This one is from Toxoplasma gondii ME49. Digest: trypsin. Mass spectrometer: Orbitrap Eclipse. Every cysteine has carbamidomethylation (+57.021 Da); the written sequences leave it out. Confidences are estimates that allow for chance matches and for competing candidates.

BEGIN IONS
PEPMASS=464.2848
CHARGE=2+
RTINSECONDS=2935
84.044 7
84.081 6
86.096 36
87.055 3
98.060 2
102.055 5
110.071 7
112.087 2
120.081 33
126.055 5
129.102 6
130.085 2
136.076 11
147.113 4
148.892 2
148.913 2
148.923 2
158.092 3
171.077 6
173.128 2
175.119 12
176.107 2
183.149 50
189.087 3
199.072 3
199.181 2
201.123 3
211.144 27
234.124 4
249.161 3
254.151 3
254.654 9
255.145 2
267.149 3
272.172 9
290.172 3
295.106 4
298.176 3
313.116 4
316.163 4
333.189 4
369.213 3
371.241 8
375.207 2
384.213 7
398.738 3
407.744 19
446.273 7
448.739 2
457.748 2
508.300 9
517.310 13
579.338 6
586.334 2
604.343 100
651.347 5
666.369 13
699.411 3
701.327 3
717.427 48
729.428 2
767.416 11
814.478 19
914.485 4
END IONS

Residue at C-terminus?
Arginine, i.e. R.

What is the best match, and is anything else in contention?
LPISALSAR
How sure: 99%
Alternative assignments: none found

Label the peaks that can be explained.
* 86.096 = immonium L/I
* 112.087 = immonium R-NH3
* 158.092 = y(1)-NH3
* 173.128 = int. IS-CO
* 175.119 = y(1)
* 183.149 = a(2)
* 201.123 = int. IS
* 211.144 = b(2)
* 298.176 = int. PIS
* 316.163 = y(3)-NH3
* 333.189 = y(3)
* 369.213 = int. PISA
* 398.738 = y(8)-H2O^2
* 407.744 = y(8)^2
* 446.273 = y(4)
* 517.310 = y(5)
* 586.334 = y(6)-H2O
* 604.343 = y(6)
* 699.411 = y(7)-H2O
* 717.427 = y(7)
* 814.478 = y(8)
Looks chimeric with: ESNFFTSAHVPR, 3+, precursor 464.56. Ions: y(2) 272.172, y(3) 371.241, y(4) 508.300, y(5) 579.338, y(6) 666.369, y(7) 767.416, y(8) 914.485